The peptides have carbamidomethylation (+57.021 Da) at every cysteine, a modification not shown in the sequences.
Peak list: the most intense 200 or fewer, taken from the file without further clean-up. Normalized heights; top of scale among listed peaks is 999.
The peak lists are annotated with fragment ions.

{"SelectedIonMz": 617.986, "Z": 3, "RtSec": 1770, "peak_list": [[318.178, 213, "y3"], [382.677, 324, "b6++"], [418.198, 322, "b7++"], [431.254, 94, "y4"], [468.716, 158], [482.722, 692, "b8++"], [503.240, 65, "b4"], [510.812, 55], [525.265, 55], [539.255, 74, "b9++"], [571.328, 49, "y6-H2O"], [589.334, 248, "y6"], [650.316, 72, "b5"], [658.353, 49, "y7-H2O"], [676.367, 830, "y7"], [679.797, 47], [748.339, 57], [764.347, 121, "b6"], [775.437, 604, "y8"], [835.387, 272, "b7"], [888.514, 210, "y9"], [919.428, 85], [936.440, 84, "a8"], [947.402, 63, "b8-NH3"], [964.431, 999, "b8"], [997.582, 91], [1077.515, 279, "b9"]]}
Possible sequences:
- LHDHFNAEIVSGTIGNK (99%)
Modifications: none
Formula: C81H126N24O26
Monoisotopic mass: 1850.9275 Da
Matched intensity: 91%
Bonds covered: 10 of 16
Residues the ladder does not order: L1-H4, G12-T13, G15-K17

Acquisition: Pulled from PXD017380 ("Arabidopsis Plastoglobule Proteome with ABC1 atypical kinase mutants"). The specimen is from Arabidopsis thaliana. Sample details: strain: Col-0; time: 2.5 weeks growth; medium: soil, 16 hour photoperiod. Proteolysis was carried out with trypsin. MS used: Q Exactive.